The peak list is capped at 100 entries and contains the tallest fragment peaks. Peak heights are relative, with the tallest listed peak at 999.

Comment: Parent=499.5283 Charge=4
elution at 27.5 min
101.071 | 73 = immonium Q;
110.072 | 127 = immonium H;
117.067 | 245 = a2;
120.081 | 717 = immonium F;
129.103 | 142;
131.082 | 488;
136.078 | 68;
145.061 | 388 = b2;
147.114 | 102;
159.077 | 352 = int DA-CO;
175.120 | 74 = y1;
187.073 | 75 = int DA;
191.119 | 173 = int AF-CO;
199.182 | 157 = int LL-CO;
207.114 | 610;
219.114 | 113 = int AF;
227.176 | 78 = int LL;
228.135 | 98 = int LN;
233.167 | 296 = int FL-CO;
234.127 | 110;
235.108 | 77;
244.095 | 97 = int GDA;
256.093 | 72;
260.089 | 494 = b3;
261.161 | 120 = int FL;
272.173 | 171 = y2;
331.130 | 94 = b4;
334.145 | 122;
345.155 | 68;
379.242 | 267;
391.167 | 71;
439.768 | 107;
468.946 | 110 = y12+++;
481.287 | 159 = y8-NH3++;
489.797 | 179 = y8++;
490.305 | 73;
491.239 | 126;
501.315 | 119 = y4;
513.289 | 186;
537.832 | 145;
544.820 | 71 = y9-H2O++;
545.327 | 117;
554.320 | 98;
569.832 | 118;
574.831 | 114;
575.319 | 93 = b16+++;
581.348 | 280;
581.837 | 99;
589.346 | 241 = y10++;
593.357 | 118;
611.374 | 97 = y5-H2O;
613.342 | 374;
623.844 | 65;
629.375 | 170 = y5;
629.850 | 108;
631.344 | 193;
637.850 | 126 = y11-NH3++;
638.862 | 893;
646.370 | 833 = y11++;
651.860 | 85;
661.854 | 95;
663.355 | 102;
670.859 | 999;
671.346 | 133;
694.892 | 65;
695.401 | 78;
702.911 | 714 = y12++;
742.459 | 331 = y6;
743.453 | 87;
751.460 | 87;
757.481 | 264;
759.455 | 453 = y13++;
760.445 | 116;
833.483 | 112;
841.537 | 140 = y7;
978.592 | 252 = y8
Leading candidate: SGDAFLLNAQHVLQTKPR
Match probability: 99%
Alternative assignments: none
Mods: none
Share of listed intensity explained: 51%
Bond coverage: 14 of 17
From protein: histidine kinase (C3Y92_14470, A0A4P6HME7)

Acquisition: The sample: material: cells; genotype: wild type; treatment: electron donor: ethanol; dose: 20 mM; medium: sulfate basal medium with cobalt and vitamin B12; time: mid-exponential phase. The sample was digested using trypsin. Acquisition: HCD on Orbitrap Exploris 480.